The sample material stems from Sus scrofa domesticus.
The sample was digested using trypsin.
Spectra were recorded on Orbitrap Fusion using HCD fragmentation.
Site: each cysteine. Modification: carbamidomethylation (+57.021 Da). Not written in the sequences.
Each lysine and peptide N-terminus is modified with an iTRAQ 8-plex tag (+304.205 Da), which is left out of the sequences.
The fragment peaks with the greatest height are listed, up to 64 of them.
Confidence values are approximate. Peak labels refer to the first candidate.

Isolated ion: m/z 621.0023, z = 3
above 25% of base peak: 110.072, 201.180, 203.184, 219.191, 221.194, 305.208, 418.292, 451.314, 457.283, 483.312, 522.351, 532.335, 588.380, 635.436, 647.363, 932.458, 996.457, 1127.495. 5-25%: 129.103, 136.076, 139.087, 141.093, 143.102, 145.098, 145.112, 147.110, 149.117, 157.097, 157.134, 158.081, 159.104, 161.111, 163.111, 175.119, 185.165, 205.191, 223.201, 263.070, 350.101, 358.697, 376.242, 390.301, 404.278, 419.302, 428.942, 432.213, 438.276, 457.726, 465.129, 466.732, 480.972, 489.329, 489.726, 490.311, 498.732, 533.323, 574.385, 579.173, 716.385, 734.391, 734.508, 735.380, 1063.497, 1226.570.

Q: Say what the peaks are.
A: {"int M[Oxidation]D": 263.070, "int DSM[Oxidation]": 350.101, "a1": 390.301, "b1": 418.292, "y1": 451.314, "int DSM[Oxidation]D": 465.129, "y2": 522.351, "b2": 532.335, "y3": 635.436, "b3": 647.363, "b4-H2O": 716.385, "b4": 734.391, "y4": 734.508, "b6-CH4SO": 932.458, "b6": 996.457, "b7-CH4SO": 1063.497, "b7": 1127.495, "b8": 1226.570}

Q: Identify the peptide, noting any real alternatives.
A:
#1 LNDSM[Oxidation]DMVLAK (confidence 0.99)

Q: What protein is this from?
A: Nebulin isoform 3 (A0A481BBQ7), residues 2187 to 2197; it is shared, with other genes numbering 42.

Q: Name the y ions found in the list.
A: y1, y2, y3 and y4.

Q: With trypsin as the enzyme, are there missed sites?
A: No missed sites.